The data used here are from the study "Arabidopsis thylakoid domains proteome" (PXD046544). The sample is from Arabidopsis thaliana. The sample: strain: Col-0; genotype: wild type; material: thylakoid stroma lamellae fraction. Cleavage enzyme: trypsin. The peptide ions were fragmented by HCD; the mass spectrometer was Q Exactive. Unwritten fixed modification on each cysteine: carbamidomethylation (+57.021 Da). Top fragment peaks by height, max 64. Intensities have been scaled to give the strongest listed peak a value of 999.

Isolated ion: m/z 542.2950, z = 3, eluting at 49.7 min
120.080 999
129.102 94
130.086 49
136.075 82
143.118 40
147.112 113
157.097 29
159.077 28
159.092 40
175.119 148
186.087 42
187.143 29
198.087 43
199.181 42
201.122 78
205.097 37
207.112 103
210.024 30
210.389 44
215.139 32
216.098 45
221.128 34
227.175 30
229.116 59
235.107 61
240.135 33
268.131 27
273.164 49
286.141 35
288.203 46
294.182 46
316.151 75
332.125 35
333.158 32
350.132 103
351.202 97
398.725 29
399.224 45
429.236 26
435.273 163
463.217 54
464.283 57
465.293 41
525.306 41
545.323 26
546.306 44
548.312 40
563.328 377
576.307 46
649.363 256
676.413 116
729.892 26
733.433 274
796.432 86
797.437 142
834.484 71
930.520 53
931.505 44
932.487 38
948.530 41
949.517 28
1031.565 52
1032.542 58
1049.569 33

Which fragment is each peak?
120.080,imm(F)
159.077,internal TG
175.119,y1
187.143,internal LT-CO
198.087,internal TN-H2O
199.181,internal LL-CO
201.122,internal DL-CO
207.112,a2
215.139,internal LT
216.098,internal TN
227.175,internal LL
229.116,internal DL
235.107,b2
288.203,y2
316.151,internal SDL
332.125,b3-H2O
350.132,b3
429.236,internal SDLL
435.273,y3
463.217,b4
546.306,y4-NH3
563.328,y4
576.307,b5
676.413,y5
733.433,y6
834.484,y7
930.520,y8-H2O
931.505,y8-NH3
948.530,y8
1031.565,y9-H2O
1032.542,y9-NH3
1049.569,y9

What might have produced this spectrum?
{"FSDLLTNTGIQFLR": "secure, 99%"}

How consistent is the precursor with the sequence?
The calculated m/z equals 542.2946; accordingly, the error equals +0.7 ppm.

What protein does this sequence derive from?
Alternative NAD(P)H-ubiquinone oxidoreductase C1, chloroplastic/mitochondrial (NDC1, Q8GXR9), residues 144 to 157; it is shared, with other genes numbering 1.